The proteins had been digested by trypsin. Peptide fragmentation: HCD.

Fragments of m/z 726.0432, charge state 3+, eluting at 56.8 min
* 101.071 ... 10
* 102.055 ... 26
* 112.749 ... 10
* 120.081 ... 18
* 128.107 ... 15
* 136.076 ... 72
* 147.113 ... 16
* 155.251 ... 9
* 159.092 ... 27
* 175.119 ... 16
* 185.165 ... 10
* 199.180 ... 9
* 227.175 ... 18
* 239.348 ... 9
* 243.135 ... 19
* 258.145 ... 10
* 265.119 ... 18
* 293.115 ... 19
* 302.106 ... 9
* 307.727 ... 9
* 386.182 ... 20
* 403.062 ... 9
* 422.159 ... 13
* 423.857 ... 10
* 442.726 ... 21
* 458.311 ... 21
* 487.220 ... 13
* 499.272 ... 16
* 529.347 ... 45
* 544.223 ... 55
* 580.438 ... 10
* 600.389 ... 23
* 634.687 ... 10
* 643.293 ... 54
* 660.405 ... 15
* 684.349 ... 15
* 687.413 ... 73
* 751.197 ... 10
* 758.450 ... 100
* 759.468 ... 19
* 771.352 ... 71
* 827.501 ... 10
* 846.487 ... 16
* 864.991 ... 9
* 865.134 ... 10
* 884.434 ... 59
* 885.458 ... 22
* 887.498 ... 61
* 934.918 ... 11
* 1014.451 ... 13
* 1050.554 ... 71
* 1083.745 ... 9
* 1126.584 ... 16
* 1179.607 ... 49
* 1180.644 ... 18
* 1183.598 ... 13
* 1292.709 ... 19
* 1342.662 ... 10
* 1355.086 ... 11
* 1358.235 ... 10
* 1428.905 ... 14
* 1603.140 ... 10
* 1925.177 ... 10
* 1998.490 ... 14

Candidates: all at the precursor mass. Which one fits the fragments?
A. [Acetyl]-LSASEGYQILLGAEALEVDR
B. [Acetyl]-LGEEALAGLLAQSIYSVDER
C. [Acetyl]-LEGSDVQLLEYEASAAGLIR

Option C. Matched ions (b and y): 2 for A, 1 for B and 15 for C.

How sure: 0.99
Peaks accounted for: imm Q at 101.07 | imm E at 102.06 | a1 at 128.11 | imm Y at 136.08 | y1 at 175.12 | internal LL-CO at 199.18 | internal LL at 227.18 | internal LE at 243.14 | internal EY-CO at 265.12 | internal EY at 293.12 | internal EYE at 422.16 | y4 at 458.31 | y5 at 529.35 | b5 at 544.22 | y6 at 600.39 | b6 at 643.29 | y7 at 687.41 | y8 at 758.45 | b7 at 771.35 | b8 at 884.43 | y9 at 887.50 | y10 at 1050.55 | b10 at 1126.58 | y11 at 1179.61 | y12 at 1292.71